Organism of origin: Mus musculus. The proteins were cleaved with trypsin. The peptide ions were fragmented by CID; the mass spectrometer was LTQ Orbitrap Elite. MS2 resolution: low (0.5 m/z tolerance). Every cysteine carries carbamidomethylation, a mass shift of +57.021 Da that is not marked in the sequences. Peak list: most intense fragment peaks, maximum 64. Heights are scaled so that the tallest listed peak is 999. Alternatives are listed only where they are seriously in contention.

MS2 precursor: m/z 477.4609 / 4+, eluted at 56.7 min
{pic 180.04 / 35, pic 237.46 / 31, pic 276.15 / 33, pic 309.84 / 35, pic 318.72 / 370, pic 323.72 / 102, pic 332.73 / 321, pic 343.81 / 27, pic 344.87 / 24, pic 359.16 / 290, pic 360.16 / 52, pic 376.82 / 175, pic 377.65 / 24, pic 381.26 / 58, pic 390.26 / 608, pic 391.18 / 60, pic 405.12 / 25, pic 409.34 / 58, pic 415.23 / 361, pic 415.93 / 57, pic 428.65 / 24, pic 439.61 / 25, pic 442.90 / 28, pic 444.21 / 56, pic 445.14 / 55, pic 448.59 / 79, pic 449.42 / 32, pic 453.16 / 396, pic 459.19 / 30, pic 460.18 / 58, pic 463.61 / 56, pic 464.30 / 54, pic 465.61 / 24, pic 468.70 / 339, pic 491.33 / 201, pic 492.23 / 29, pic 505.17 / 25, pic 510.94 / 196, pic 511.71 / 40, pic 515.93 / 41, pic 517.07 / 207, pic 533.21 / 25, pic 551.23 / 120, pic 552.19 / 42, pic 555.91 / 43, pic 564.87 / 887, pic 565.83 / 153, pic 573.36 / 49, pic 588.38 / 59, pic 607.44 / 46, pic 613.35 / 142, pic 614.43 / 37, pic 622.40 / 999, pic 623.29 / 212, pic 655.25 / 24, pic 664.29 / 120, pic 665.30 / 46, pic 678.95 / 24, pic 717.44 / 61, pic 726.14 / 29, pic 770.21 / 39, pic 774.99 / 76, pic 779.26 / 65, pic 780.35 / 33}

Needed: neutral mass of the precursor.
In daltons, 1905.814, from (m/z − 1.00728) × 4.

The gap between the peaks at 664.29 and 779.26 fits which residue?
The spacing comes out at 114.97. That corresponds to aspartate (D), residue mass 115.03.

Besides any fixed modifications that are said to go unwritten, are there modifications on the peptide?
Yes, the peptide bears phosphorylation on S10.

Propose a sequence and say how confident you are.
SGKYDLDFKS[Phospho]PDDPSR (confidence 99%)

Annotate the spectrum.
ion	m/z
b_6++	332.73
y_3	359.16
y_3 isotope	360.16
y_9+++	376.82
b_7++	390.26
y_10+++	415.23
prec-H3PO4++++	453.16
y_8++ or y_12+++	491.33
b_13+++	517.07
b_5	551.23
b_5 isotope	552.19
y_9++	564.87
y_10-H2O++	613.35
y_10++	622.40
b_6	664.29
b_6 isotope	665.30
b_7	779.26
b_7 isotope	780.35

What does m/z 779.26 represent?
The signal at m/z 779.26 is annotated b_7: the first 7 residues (SGKYDLD), charge 1+.

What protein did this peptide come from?
Alpha-enolase (Eno1, P17182), residues 254 to 269.

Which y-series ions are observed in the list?
y3, y9 and y10.

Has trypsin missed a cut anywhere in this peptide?
Missed cleavage count: 2; located after K3 and K9.